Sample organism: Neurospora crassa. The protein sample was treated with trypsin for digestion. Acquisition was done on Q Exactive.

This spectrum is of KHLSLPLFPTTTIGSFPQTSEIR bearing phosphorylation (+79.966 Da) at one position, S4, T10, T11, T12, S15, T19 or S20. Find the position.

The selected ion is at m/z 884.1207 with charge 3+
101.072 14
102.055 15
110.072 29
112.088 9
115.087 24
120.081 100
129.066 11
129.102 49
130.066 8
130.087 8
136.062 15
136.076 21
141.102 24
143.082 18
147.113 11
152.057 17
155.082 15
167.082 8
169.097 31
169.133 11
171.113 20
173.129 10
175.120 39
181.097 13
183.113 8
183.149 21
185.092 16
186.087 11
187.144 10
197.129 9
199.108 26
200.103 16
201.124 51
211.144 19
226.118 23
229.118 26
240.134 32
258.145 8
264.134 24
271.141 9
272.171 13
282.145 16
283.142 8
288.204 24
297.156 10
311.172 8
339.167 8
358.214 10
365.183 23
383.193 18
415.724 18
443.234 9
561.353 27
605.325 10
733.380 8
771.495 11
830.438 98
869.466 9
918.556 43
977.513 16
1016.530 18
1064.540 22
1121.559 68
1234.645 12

S4 is the site: KHLS(+79.97)LPLFPTTTIGSFPQTSEIR. Supporting ion data: b7 at 869.466 and b8 at 1016.530. Fit: S4, not T10. The assignment to S4 agrees with b7 at 869.466 and b8 at 1016.530, while the assignment to T11 does not. S4 fits b7 at 869.466 and b8 at 1016.530; the alternative, T12, fails to.

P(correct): 90%
Marked peaks: 120.081 [imm(F)]; 830.438 [y7]; 1121.559 [y10]; 918.556 [b8-98]; 175.120 [y1]; 240.134 [internal IGS-18]; 110.072 [imm(H)]; 561.353 [b5-98]; 199.108 [internal PT]; 288.204 [y2]; 226.118 [internal PQ]; 1064.540 [y9]; 183.149 [internal LP-28]; 171.113 [internal IG]; 211.144 [internal LP]; 1016.530 [b8]; 415.724 [y7^2]; 977.513 [y8]; 102.055 [imm(E)]; 101.072 [imm(Q)]; 181.097 [internal PT-18]; 1234.645 [y11]; 771.495 [b7-98]; 358.214 [internal PLF]; 605.325 [y5]; 112.088 [imm(R-17)]; 869.466 [b7]; 258.145 [internal IGS]; 733.380 [y6]